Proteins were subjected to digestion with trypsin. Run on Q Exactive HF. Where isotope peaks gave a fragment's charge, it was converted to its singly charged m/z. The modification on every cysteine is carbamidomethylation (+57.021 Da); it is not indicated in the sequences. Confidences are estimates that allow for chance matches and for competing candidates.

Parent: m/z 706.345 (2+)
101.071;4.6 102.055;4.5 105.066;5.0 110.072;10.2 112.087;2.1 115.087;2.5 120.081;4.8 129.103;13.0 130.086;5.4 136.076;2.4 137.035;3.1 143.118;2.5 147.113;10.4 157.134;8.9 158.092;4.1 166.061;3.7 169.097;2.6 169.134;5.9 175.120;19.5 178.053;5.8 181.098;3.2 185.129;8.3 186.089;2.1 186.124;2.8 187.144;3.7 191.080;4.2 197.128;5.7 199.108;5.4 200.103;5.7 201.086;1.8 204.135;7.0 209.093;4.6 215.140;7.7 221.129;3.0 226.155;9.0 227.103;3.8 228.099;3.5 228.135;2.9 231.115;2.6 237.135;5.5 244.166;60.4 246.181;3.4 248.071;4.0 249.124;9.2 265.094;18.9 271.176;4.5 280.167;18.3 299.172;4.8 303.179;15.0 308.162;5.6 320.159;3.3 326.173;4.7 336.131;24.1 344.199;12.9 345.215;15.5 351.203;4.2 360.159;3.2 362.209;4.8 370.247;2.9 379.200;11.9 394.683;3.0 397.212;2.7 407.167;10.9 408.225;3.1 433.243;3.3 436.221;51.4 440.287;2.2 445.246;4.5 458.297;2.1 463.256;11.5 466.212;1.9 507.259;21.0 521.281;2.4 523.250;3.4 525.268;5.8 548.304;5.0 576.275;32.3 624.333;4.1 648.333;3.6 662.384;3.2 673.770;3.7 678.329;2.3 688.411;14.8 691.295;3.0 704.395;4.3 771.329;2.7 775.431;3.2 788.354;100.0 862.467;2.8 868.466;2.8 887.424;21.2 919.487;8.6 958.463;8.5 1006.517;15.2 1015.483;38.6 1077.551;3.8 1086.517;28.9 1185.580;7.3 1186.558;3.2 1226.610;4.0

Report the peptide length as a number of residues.
Residue count: 15.

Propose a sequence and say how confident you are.
EPVAGAVPDGTDAGR
Assignment confidence: near certain, 99%

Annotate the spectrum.
102.055 = a1 | 112.087 = immonium R-NH3 | 158.092 = y1-NH3 | 169.134 = internal PV-CO | 175.120 = y1 | 197.128 = internal PV | 199.108 = a2 | 200.103 = internal AGA | 209.093 = b2-H2O | 227.103 = b2 | 228.135 = internal VAG | 299.172 = internal VAGA | 303.179 = y3 | 308.162 = b3-H2O | 326.173 = b3 | 379.200 = b4-H2O | 394.683 = y8^2 | 397.212 = b4 | 436.221 = b5-H2O | 507.259 = b6-H2O | 525.268 = b6 | 576.275 = y6 | 624.333 = b7 | 691.295 = y7 | 771.329 = y8-NH3 | 788.354 = y8 | 887.424 = y9 | 958.463 = y10 | 1015.483 = y11 | 1086.517 = y12 | 1185.580 = y13

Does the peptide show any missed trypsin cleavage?
No missed cleavages.

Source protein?
Uncharacterized protein (SRIMR7_32245, A0ABY3ZEG7), residues 6 to 20.